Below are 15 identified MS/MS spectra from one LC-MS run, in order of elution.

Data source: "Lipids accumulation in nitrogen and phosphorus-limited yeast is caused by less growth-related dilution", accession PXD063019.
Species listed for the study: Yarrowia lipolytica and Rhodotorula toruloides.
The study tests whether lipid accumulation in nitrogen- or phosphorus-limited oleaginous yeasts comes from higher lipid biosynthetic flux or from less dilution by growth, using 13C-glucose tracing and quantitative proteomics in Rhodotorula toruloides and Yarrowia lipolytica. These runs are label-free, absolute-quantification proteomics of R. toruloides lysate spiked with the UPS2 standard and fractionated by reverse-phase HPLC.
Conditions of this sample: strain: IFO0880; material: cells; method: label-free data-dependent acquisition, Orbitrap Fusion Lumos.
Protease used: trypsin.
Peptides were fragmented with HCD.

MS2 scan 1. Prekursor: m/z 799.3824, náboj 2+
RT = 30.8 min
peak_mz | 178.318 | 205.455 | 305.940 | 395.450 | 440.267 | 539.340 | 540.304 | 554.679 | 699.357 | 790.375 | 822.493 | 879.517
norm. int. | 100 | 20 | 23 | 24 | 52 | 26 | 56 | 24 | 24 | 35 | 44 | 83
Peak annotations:
- y8, 879.517
- y10++, 540.304
- y3, 440.267
- y7, 822.493
- precursor-H2O++, 790.375
- y4, 539.340
Likeliest peptide: (-17.03)-QEYDEAGPSVVHRK, fairly confident, 90%

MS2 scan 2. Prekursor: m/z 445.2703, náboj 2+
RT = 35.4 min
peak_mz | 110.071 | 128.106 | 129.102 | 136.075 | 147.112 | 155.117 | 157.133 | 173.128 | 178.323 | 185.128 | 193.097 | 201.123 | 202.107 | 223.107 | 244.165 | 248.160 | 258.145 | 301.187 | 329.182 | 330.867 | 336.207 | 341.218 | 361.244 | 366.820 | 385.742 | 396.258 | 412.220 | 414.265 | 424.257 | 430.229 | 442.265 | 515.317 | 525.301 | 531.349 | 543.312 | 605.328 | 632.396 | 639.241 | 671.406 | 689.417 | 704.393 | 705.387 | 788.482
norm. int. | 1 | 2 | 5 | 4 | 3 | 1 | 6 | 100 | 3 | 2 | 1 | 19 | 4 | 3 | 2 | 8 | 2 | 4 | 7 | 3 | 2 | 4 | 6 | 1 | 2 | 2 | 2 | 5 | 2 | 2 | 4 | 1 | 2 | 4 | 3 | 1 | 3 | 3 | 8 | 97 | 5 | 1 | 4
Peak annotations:
- a2, 173.128
- y7, 689.417
- b2, 201.123
- y2, 248.160
- y7-H2O, 671.406
- internal GTGI, 329.182
- y3, 361.244
- y1-H2O, 129.102
- y5, 531.349
- y8, 788.482
- y1, 147.112
- y6, 632.396
- y8-H2O++, 385.742
- b3, 258.145
- y7-H2O++, 336.207
Likeliest peptide: TVGTGIITK, confident, 99%

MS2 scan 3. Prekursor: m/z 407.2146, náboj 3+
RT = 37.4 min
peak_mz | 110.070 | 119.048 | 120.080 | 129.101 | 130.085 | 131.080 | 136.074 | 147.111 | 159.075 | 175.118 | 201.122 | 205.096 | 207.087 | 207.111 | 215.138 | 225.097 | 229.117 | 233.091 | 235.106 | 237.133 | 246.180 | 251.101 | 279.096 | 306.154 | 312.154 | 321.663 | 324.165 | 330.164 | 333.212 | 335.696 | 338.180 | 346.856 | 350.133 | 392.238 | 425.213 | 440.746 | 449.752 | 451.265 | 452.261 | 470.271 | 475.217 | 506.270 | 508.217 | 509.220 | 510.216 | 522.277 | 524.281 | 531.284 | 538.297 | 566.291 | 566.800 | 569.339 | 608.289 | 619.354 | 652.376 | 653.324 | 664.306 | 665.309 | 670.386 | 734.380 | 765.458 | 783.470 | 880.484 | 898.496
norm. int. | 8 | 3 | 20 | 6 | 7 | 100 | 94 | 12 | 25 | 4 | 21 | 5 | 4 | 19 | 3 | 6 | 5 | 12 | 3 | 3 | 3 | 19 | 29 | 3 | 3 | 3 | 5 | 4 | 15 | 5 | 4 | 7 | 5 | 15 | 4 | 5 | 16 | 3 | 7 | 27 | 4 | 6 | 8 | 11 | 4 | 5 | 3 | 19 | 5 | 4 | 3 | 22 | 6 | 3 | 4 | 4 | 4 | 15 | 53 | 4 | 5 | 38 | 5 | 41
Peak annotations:
- a2, 131.080
- Imm-Y, 136.074
- y6, 670.386
- y8, 898.496
- y7, 783.470
- internal YD, 279.096
- y4, 470.271
- b2, 159.075
- y5, 569.339
- internal TV, 201.122
- y9++, 531.284
- internal YD-CO, 251.101
- internal AY-CO, 207.111
- y8++, 449.752
- y7++, 392.238
- y3, 333.212
- y1, 147.111
- Imm-H, 110.070
- y1-NH3, 130.085
- y4-H2O, 452.261
- y1-H2O, 129.101
- internal HS, 225.097
- y6++, 335.696
- internal VHS, 324.165
- y8-H2O, 880.484
- internal DL, 229.117
- y8-H2O++, 440.746
- internal AYD, 350.133
- y7-H2O, 765.458
- y9-H2O++, 522.277
- internal TVH, 338.180
- internal TVHS, 425.213
- internal HS-H2O, 207.087
- internal DLT, 330.164
- y6-H2O, 652.376
- internal DLT-H2O, 312.154
- internal VH, 237.133
- y2, 246.180
- y10++, 566.800
- internal AY, 235.106
- internal VHS-H2O, 306.154
- internal LT, 215.138
- internal LTVH, 451.265
Likeliest peptide: SAYDLTVHSVK, confident, 99%

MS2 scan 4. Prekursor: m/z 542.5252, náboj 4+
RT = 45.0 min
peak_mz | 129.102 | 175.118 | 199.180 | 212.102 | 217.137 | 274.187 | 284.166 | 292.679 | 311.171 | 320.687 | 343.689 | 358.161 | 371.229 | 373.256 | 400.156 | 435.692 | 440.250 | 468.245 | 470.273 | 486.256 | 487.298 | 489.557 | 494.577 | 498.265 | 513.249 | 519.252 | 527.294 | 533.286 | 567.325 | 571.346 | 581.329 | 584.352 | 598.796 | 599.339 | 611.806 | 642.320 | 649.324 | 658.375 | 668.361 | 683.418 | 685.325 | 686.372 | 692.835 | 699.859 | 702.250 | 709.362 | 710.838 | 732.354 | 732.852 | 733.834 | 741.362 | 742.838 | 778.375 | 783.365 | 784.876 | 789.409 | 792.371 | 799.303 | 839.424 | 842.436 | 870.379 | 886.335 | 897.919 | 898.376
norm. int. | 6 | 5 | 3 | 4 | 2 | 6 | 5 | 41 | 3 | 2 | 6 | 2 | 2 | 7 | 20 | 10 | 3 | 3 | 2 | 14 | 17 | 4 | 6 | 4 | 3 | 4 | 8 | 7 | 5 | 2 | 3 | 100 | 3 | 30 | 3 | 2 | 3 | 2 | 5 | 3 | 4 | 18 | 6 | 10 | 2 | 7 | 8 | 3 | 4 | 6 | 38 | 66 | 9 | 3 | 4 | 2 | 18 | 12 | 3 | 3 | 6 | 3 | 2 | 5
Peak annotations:
- y5, 584.352
- b13++, 742.838
- y5++, 292.679
- y13++, 741.362
- b5, 599.339
- b6, 686.372
- b14++, 792.371
- y4, 487.298
- b4, 486.256
- y13-CH4SO++, 709.362
- y3, 373.256
- b6++, 343.689
- y13+++, 494.577
- b13-H2O++, 733.834
- y2, 274.187
- y12++, 692.835
- y5-NH3++, 284.166
- y1, 175.118
- b6-H2O, 668.361
- y5-NH3, 567.325
- internal PN, 212.102
- y13-NH3++, 732.852
- b12++, 685.325
- y14++, 784.876
- y6, 683.418
- b4-H2O, 468.245
- b14-H2O++, 783.365
- b11++, 611.806
- y13-H2O++, 732.354
- y10++, 598.796
- internal VPN, 311.171
- b5-H2O, 581.329
- y11++, 649.324
- internal LED, 358.161
- y4-NH3, 470.273
- b16++, 897.919
- a5, 571.346
- b3, 371.229
- a6, 658.375
Likeliest peptide: KLEDLSPSTHNM(+15.99)DVPNVVR, confident, 99%

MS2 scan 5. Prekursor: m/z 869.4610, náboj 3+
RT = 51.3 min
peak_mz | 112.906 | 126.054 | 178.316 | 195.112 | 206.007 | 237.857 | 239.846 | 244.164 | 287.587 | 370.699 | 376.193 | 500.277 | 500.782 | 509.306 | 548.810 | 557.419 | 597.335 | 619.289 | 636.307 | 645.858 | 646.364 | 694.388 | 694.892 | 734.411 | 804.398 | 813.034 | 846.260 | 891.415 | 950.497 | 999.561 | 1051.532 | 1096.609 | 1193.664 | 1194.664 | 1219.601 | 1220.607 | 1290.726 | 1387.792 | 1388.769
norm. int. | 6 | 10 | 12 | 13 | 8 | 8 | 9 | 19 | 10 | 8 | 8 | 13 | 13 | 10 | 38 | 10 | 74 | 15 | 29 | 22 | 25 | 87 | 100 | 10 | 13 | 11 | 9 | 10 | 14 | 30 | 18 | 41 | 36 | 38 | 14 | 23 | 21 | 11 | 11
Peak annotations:
- y15++ isotope, 694.892
- y15++, 694.388
- y13++, 597.335
- y12, 1096.609
- y12++, 548.810
- y13 isotope, 1194.664
- y13, 1193.664
- y11, 999.561
- y14++ isotope, 646.364
- y14++, 645.858
- y14, 1290.726
- y2, 244.164
- b15, 1219.601
- y11++ isotope, 500.782
- y11++, 500.277
- internal PP, 195.112
- y5, 509.306
- y8, 734.411
Likeliest peptide: SAVASPAPGANGAPAPPPPPPAPGAPPAPK, fairly confident, 90%

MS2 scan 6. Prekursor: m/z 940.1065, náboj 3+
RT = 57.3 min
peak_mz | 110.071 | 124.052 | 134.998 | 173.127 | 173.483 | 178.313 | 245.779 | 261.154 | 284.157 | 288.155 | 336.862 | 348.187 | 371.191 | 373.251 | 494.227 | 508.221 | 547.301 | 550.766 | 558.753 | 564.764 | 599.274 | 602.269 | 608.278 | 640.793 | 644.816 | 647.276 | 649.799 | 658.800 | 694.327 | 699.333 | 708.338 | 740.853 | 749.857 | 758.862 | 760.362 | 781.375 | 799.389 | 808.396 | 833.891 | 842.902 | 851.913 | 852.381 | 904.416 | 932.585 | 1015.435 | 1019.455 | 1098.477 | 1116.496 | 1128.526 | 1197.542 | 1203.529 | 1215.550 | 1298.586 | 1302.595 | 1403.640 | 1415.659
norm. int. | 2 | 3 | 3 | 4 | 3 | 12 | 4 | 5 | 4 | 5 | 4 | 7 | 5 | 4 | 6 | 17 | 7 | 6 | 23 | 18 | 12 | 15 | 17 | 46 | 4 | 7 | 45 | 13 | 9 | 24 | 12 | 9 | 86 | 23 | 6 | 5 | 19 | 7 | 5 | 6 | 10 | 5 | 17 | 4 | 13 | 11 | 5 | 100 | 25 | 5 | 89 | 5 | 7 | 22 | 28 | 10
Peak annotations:
- y11, 1116.496
- y12, 1203.529
- b14-H2O++, 749.857
- b12-H2O++, 649.799
- y14, 1403.640
- b10, 1128.526
- b13-H2O++, 699.333
- b14++, 758.862
- y11++, 558.753
- y13, 1302.595
- b15-H2O++, 799.389
- b10++, 564.764
- b9++, 508.221
- b11++, 608.278
- y9, 904.416
- y12++, 602.269
- b9, 1015.435
- b12++, 658.800
- b11-H2O++, 599.274
- b13++, 708.338
- y10, 1019.455
- b16++, 851.913
- b13, 1415.659
- y6, 647.276
- b15++, 808.396
- y4, 348.187
- b12-H2O, 1298.586
- b16-H2O++, 842.902
- y7, 760.362
- y3, 261.154
- b11, 1215.550
- b11-H2O, 1197.542
- b8, 852.381
- y11-H2O, 1098.477
- internal STV, 288.155
- internal VSP, 284.157
- Imm-H, 110.071
Likeliest peptide: TNHFGHTGYISTVTVSPDGSLC(+125.05)ASGGK, confident, 99%

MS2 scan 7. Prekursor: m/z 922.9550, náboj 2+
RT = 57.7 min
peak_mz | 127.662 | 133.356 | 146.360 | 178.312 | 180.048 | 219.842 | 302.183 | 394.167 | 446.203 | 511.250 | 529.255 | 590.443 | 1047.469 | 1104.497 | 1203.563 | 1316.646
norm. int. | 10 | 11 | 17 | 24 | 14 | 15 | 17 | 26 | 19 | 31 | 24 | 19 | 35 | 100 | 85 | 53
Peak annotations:
- y11, 1104.497
- y12, 1203.563
- y13, 1316.646
- y10, 1047.469
- b6-H2O, 511.250
- b6, 529.255
- y3, 446.203
Likeliest peptide: EAGATVIVGGGDTATVC(+125.05)AK, fairly confident, 90%

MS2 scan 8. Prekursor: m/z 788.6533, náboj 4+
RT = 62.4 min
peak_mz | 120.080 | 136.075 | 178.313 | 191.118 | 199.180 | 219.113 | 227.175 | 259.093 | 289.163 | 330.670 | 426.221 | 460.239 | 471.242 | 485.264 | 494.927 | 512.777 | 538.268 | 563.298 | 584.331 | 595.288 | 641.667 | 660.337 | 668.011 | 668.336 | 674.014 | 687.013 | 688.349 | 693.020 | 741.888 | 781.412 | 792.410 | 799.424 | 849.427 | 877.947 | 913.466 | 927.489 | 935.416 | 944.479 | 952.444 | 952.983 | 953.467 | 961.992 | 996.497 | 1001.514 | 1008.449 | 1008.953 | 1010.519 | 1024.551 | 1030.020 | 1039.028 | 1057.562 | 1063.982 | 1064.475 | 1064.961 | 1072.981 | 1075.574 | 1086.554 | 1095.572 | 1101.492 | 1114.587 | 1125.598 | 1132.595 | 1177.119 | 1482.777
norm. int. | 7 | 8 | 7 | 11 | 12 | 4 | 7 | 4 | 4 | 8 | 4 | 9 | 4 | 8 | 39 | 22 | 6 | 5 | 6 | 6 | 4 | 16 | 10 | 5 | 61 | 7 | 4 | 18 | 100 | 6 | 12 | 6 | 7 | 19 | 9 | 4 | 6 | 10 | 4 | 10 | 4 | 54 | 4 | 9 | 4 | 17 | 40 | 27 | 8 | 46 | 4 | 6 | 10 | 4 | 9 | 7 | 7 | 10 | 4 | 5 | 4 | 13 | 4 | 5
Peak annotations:
- y14++, 741.888
- y20+++, 674.014
- y19++, 961.992
- y21++, 1039.028
- y20++, 1010.519
- y14+++, 494.927
- y10, 1024.551
- y10++, 512.777
- y17++, 877.947
- y21+++, 693.020
- y6, 660.337
- b11, 1132.595
- a2, 199.180
- y15++, 792.410
- y22++, 1095.572
- y19-H2O++, 952.983
- b9-H2O, 944.479
- y18++, 913.466
- y20-H2O++, 1001.514
- y21-H2O++, 1030.020
- y6++, 330.670
- b4, 485.264
- Imm-Y, 136.075
- b2, 227.175
- y16++, 849.427
- b10, 1075.574
- y22-H2O++, 1086.554
- b8-H2O, 781.412
- b8, 799.424
- internal PPAGNT, 538.268
- b5, 584.331
- y14, 1482.777
- b11-H2O, 1114.587
- y11++, 563.298
- y23++, 1177.119
- y4, 426.221
- y11, 1125.598
- y19+++, 641.667
- internal EE, 259.093
- b10-H2O, 1057.562
- y3, 289.163
- y19-NH3++, 953.467
- y9, 927.489
Likeliest peptide: LIEEVGGTYLGPPAGNTPPYTPGPLPHHGGR, confident, 99%

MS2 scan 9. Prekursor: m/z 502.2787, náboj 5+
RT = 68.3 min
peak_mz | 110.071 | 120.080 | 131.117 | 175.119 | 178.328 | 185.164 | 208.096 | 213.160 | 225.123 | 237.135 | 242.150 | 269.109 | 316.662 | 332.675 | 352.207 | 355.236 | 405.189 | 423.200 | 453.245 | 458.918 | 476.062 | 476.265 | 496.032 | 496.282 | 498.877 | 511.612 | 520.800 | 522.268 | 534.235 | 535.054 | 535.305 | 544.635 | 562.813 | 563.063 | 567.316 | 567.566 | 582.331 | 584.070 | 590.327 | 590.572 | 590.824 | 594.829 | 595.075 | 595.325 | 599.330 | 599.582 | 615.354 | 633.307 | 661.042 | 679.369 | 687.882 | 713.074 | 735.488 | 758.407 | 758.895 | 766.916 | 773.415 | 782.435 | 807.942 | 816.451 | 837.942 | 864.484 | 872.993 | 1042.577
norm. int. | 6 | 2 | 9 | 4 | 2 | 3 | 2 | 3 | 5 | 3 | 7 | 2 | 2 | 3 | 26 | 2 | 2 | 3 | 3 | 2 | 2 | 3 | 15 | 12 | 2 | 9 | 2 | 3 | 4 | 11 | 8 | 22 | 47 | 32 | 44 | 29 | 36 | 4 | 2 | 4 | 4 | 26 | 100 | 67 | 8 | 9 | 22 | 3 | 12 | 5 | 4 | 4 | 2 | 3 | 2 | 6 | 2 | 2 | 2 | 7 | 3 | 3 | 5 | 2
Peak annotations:
- b11++, 567.316
- y15+++, 582.331
- y5++, 352.207
- y16+++, 615.354
- y14+++, 544.635
- y17+++, 661.042
- y13+++, 511.612
- y14++, 816.451
- b2, 242.150
- y13++, 766.916
- Imm-H, 110.071
- y15++, 872.993
- b2-NH3, 225.123
- y11-NH3++, 679.369
- y11++, 687.882
- y19+++, 713.074
- y1, 175.119
- y13-NH3++, 758.407
- b6++, 332.675
- internal EGVH, 423.200
- y15-NH3++, 864.484
- y14-NH3++, 807.942
- precursor-NH3^5, 498.877
- y11+++, 458.918
- Imm-F, 120.080
Likeliest peptide: LQEGVHVIVGTPGRVFDMIQRR, fairly confident, 90%

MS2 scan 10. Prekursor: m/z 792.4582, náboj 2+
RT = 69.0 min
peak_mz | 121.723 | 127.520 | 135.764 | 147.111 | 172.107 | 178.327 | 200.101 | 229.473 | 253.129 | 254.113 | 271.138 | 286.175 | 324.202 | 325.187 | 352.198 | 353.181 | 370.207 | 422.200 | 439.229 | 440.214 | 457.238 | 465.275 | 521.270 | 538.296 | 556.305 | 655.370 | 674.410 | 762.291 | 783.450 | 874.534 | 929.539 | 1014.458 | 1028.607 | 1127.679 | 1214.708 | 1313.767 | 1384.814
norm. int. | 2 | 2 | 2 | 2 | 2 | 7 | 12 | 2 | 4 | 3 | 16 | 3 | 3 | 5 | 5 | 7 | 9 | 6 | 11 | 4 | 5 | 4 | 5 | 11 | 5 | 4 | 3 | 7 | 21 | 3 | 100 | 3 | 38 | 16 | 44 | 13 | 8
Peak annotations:
- y9, 929.539
- y12, 1214.708
- y10, 1028.607
- precursor-H2O++, 783.450
- y11, 1127.679
- b3, 271.138
- y13, 1313.767
- b2, 200.101
- b5-H2O, 439.229
- b6-H2O, 538.296
- b4, 370.207
- y14, 1384.814
- b4-NH3, 353.181
- b6, 556.305
- b4-H2O, 352.198
- b5, 457.238
- b3-H2O, 253.129
- y9++, 465.275
- b7, 655.370
- b5-NH3, 440.214
- b3-NH3, 254.113
- y6, 674.410
- internal VSV, 286.175
- a2, 172.107
Likeliest peptide: QAAVSVVPSASSLVIR, fairly confident, 90%

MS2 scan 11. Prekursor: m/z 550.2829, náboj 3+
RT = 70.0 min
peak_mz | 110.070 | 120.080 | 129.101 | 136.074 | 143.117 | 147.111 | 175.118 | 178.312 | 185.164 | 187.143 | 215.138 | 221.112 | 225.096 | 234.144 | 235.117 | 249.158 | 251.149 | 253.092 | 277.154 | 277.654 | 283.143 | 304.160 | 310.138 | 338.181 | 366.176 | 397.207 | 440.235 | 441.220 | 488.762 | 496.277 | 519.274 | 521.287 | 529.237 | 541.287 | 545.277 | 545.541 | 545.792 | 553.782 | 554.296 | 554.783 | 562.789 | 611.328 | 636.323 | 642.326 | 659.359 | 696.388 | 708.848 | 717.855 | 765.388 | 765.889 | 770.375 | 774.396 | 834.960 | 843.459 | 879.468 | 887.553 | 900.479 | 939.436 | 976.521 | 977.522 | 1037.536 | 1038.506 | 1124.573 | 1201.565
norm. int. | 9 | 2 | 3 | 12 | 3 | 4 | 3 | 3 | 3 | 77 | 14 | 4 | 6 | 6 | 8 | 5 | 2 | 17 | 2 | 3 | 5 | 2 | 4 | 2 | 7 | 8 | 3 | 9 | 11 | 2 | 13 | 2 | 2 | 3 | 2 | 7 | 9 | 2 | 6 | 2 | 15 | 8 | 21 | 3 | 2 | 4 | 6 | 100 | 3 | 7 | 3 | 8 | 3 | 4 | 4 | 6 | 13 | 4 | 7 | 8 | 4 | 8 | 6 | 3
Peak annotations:
- y12++, 717.855
- a2, 187.143
- y11++, 636.323
- y10++, 562.789
- b2, 215.138
- y8, 900.479
- y9++, 519.274
- Imm-Y, 136.074
- Imm-H, 110.070
- y13++, 774.396
- y3, 397.207
- y13-NH3++, 765.889
- b6-H2O++, 366.176
- y12-H2O++, 708.848
- y10, 1124.573
- y2, 234.144
- internal SH, 225.096
- internal LY-CO, 249.158
- y1, 147.111
- y7, 843.459
- y6, 696.388
- y9, 1037.536
- y13-H2O++, 765.388
- y1-H2O, 129.101
- Imm-F, 120.080
- y10-H2O++, 553.782
- internal LY, 277.154
- y4, 496.277
Likeliest peptide: TLYFSHGFSLVYSK, confident, 99%
Likely also present: DHIYLQLSHLPPDILHER (4+), giving y1 175.118, b2 253.092, y2 304.160, y3 441.220, b4 529.237, b5 642.326, y7 879.468, y8 976.521

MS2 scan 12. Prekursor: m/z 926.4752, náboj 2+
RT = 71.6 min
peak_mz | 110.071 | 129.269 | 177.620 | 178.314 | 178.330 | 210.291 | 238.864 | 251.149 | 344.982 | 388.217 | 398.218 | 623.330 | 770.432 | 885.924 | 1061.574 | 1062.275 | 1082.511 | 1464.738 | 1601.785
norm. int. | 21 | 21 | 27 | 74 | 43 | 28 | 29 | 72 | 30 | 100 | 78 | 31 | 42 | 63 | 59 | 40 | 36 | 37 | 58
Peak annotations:
- y4, 388.217
- b3, 398.218
- b2, 251.149
- y11, 1061.574
- y15, 1601.785
- y8, 770.432
- b13, 1464.738
- b9, 1082.511
- Imm-H, 110.071
Likeliest peptide: LHFFM(+15.99)VGYAPLTAPGSK, fairly confident, 90%

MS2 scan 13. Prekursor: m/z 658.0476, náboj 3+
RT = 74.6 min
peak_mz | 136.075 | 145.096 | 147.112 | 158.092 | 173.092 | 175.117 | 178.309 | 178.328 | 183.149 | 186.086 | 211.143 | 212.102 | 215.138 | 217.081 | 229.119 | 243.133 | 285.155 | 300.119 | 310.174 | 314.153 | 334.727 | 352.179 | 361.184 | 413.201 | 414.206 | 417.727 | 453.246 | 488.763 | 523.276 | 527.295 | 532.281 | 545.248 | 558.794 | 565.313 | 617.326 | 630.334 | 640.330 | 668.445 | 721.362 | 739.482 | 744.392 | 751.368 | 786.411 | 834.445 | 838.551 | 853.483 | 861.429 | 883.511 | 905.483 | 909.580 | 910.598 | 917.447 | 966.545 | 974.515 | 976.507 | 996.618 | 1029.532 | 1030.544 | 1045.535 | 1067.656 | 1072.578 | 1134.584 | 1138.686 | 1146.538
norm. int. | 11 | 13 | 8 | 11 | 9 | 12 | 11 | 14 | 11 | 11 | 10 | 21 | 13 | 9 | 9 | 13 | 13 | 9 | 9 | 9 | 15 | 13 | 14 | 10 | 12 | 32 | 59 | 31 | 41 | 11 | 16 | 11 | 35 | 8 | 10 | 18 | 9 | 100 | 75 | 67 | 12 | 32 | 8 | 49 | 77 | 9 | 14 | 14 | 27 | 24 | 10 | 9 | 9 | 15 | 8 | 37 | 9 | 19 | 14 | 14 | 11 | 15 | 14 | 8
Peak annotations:
- y6, 668.445
- y8, 838.551
- b7, 721.362
- y7, 739.482
- b9++, 453.246
- b8, 834.445
- b11-H2O++, 523.276
- y10, 996.618
- b12-H2O++, 558.794
- b8++, 417.727
- b10++, 488.763
- b9, 905.483
- y9, 909.580
- b11++, 532.281
- b12, 1134.584
- y6++, 334.727
- y11, 1067.656
- y12, 1138.686
- b7++, 361.184
- b11-H2O, 1045.535
- b7-H2O++, 352.179
- internal AT-CO, 145.096
- y1, 175.117
- y1-NH3, 158.092
- internal PL-CO, 183.149
- Imm-Y, 136.075
- b13++, 617.326
- internal PL, 211.143
- internal AT, 173.092
Likeliest peptide: RYATASAIAASAVAPLVLAR, fairly confident, 90%

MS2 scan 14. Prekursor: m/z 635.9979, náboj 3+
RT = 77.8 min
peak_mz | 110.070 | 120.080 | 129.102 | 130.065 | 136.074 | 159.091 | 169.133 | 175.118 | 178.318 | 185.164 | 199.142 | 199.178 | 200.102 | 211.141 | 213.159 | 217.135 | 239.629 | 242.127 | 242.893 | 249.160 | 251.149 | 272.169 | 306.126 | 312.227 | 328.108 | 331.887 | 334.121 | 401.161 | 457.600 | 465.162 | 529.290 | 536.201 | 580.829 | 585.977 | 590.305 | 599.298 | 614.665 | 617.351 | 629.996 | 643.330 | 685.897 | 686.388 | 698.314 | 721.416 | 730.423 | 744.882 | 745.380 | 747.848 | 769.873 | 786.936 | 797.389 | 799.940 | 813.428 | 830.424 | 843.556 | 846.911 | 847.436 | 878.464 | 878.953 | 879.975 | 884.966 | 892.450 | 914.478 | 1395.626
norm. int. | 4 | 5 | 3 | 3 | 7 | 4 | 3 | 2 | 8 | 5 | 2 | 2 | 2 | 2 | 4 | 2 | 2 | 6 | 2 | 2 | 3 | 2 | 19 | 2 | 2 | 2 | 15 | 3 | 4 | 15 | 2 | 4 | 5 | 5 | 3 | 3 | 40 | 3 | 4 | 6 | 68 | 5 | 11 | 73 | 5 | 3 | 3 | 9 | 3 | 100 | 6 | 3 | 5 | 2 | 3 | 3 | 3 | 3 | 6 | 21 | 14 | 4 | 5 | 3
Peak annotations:
- y14++, 786.936
- y13++, 721.416
- y12++, 685.897
- precursor-CH4SO+++, 614.665
- y15++, 879.975
- a2, 306.126
- b2, 334.121
- b3, 465.162
- y10++, 580.829
- Imm-F, 120.080
- Imm-W, 159.091
- b4, 536.201
- precursor-H2O+++, 629.996
- b3-CH4SO, 401.161
- y1, 175.118
Likeliest peptide: M(+15.99)WMAPLTTVGNLPFRR, fairly confident, 90%

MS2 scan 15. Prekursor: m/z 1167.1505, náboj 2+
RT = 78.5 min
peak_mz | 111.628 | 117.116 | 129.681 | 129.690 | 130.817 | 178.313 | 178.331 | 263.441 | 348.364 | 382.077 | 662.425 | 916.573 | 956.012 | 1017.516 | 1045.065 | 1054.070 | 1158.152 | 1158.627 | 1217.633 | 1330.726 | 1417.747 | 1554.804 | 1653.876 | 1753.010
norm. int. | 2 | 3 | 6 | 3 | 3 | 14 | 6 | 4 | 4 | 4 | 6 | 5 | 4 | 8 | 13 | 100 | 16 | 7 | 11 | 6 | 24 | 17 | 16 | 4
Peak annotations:
- y21++, 1054.070
- y14, 1417.747
- y15, 1554.804
- precursor-H2O++, 1158.152
- y16, 1653.876
- y21-H2O++, 1045.065
- y12, 1217.633
- y10, 1017.516
- y13, 1330.726
- b7-H2O, 662.425
- y19++, 956.012
Likeliest peptide: LIPVGTVVHSISLSNTGPGVMVR, fairly confident, 90%